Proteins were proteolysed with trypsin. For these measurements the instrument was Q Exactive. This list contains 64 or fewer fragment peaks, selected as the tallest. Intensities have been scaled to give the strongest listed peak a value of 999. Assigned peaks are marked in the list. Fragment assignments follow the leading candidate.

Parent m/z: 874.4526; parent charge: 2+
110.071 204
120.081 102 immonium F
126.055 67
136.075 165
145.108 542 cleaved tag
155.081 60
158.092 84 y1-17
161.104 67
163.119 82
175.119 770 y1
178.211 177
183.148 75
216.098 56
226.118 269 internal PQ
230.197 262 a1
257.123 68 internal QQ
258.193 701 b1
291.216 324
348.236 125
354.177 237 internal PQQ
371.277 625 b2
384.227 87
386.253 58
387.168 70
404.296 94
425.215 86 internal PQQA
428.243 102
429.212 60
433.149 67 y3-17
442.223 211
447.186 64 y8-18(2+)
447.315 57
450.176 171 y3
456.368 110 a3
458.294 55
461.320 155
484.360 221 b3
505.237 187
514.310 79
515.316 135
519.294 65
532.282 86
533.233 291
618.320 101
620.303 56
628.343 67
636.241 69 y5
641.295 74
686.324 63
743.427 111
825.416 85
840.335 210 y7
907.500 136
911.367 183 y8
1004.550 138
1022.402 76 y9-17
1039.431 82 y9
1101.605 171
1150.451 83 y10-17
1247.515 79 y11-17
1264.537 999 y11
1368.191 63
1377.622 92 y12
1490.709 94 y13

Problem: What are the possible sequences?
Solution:
  (itraq4)-LLLPQQAGFGEC(cam)DR | 99%

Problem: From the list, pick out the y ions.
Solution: y1, y3, y5, y7, y8, y9, y11, y12 and y13.